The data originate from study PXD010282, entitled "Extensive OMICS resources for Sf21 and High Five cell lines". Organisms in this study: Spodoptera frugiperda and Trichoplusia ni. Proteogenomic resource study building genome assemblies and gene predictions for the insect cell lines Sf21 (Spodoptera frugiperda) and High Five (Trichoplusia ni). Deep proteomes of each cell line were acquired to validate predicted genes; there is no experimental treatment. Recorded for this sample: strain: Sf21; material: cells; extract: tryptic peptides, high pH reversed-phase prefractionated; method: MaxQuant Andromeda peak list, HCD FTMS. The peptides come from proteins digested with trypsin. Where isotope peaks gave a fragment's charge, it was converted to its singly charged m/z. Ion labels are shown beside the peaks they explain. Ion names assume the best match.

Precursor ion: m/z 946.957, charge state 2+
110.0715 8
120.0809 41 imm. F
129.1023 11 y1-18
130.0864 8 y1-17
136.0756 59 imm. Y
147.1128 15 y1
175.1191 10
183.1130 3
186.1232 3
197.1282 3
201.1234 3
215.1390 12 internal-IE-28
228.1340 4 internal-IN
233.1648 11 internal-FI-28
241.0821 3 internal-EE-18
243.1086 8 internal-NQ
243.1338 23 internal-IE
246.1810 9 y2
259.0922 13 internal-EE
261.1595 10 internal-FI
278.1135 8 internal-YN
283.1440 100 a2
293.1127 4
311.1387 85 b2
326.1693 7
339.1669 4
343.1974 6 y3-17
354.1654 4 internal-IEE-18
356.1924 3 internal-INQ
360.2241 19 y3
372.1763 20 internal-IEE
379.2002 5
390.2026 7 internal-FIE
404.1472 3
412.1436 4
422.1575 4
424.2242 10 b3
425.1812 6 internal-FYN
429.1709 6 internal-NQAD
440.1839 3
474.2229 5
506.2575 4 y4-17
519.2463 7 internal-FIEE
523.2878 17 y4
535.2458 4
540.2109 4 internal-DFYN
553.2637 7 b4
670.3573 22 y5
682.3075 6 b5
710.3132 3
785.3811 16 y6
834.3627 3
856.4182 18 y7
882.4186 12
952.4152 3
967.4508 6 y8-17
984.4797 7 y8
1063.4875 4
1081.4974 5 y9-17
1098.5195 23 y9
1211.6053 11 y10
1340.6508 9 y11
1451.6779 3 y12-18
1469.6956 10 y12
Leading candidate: YFIEEINQADFYNVK (0.99)
Modified residues: none
Explained intensity: 87%
Backbone bonds with an ion: 13 of 14
Residues the ladder does not order: Y1-F2